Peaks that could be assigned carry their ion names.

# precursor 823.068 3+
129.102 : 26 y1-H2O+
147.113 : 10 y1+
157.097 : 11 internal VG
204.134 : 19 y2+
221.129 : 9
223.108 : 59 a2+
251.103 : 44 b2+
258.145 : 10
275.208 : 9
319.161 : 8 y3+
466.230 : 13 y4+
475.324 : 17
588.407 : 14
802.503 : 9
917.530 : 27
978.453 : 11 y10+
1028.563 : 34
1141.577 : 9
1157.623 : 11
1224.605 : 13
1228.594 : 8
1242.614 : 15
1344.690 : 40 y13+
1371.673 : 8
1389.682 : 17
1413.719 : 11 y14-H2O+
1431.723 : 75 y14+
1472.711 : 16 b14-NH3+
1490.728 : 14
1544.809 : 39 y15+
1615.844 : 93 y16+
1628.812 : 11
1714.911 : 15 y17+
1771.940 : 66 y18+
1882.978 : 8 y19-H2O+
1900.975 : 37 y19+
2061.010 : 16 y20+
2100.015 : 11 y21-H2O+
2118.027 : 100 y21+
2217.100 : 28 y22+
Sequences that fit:
1) SYVGC(cam)EGVAISPLRPAGTADFDGK | 99%
PTMs: carbamidomethylation on C5 | Formula: C107H167N29O36S | Explained intensity: 76% | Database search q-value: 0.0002 | Precursor neutral mass: 2466.182 Da | Residues whose order the peaks leave open: S1-Y2, P12-R14, P15-D20

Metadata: Enzyme used for proteolysis: trypsin. Measurements were performed with Orbitrap Exploris 480 as the instrument.